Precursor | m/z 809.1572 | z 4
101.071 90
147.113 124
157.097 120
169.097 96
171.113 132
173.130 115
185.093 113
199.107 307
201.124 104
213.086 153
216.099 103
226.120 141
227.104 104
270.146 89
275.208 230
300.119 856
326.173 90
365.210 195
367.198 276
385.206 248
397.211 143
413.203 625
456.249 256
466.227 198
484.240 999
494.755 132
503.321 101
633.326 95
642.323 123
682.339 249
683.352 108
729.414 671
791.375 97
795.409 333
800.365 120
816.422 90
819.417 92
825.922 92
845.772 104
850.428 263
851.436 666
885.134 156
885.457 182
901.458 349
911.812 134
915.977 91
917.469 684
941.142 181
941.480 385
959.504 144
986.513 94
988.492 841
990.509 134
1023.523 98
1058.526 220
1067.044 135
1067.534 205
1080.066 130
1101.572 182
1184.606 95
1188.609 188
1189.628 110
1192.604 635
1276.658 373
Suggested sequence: SPDLAPTPAPQSTPRNTVSQSISGDPEIDKK - probable
Chemical formula: C137H225N39O51
Explained intensity: 87%
Measured neutral mass: 3232.600 Da
Fragment assignments:
y1+	147.113
y2+	275.208
y4+	503.321
y6+	729.414
y6++	365.210
y8+	901.458
y9+	988.492
y9++	494.755
y10+	1101.572
y11+	1188.609
y20++	1080.066
y22++	1192.604
y22+++	795.409
y24++	1276.658
y24+++	851.436
y25+++	885.134
y26+++	917.469
y27+++	941.142
b2+	185.093
b3+	300.119
b4+	413.203
b5+	484.240
b7+	682.339
b9+	850.428
b18++	915.977
b19++	959.504
b20++	1023.523
b21++	1067.044
b5-H2O+	466.227
b11-NH3+	1058.526
a2+	157.097
a4+	385.206
a5+	456.249
internal AP	169.097
internal PT-CO	171.113
internal TV-CO	173.130
internal PT	199.107
internal TV	201.124
internal PD	213.086
internal QS	216.099
internal PQ	226.120
internal PE	227.104
internal APT	270.146
internal PDL	326.173
internal APTP	367.198
internal PDLA	397.211
Q immonium	101.071
y27+++ isotope	941.480

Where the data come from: The sample was sourced from Homo sapiens. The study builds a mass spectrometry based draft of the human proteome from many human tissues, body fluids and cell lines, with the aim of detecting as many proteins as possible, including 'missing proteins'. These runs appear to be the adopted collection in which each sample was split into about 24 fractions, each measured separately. The digesting enzyme was trypsin. The method of fragmentation was HCD.